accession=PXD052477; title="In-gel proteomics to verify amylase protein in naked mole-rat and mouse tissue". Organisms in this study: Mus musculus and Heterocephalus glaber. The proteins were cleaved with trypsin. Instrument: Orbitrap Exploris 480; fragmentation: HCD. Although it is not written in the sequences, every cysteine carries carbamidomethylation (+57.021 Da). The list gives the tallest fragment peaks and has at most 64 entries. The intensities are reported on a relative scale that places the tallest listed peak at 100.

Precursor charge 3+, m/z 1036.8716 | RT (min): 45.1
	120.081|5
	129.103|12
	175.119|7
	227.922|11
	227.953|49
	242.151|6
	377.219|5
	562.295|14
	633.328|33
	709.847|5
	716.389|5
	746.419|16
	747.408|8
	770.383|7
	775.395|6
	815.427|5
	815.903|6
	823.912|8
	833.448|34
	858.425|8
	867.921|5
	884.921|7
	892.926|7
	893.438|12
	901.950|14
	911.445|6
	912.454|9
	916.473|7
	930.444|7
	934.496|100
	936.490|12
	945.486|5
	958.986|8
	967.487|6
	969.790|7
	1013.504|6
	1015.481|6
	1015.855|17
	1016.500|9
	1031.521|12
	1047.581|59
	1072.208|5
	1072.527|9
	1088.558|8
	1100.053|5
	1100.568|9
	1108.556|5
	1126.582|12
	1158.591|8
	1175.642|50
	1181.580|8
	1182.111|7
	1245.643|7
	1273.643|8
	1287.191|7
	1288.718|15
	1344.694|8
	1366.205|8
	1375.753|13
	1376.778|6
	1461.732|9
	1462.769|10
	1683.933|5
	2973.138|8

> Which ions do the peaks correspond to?
175.119: y1
377.219: y3
562.295: y5
633.328: y6
746.419: y7
833.448: y8
934.496: y9
1047.581: y10
1175.642: y11
1288.718: y12
1375.753: y13
1462.769: y14
775.395: b7
912.454: b8
1013.504: b9
1126.582: b10
1273.643: b11
1344.694: b12
823.912: b15^2
967.487: b18^2
1031.521: b19^2
1182.111: b22^2
815.427: y8-18
916.473: y9-18
1158.591: y11-17
858.425: b16-18^2
901.950: b17-18^2
958.986: b18-17^2
747.408: a7
242.151: LQ internal
120.081: F immonium

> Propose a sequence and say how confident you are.
LDKFAAEHTIFASNTSSLQITSIANATTR
Conf.: 0.99
Not ruled out: nothing close

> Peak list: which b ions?
b7, b8, b9, b10, b11, b12, b15, b18, b19 and b22.